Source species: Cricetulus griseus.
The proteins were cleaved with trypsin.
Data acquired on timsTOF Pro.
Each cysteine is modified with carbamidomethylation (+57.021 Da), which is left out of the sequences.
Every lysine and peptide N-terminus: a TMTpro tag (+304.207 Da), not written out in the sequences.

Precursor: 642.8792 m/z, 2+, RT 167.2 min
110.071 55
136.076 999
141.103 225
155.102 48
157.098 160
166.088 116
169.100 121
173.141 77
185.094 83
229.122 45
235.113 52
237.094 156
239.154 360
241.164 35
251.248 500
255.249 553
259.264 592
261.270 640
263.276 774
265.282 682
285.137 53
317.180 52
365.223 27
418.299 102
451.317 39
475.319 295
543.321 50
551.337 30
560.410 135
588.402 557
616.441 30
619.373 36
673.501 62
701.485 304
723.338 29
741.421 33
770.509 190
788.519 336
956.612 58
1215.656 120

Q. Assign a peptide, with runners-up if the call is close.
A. LGIISPAYF 99%

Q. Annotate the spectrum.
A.
166.088 y1
418.299 b1
475.319 b2
588.402 b3
701.485 b4
788.519 b5
956.612 b7
770.509 b5-H2O
560.410 a3
136.076 imm Y

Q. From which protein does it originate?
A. Derlin (LOC103161457, A0A8C2QG81), residues 31 to 39; number of other genes with the same peptide: 1.

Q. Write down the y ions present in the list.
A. y1.

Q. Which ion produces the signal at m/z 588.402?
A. m/z 588.402 represents b3, namely the first 3 residues (LGI), charge 1+.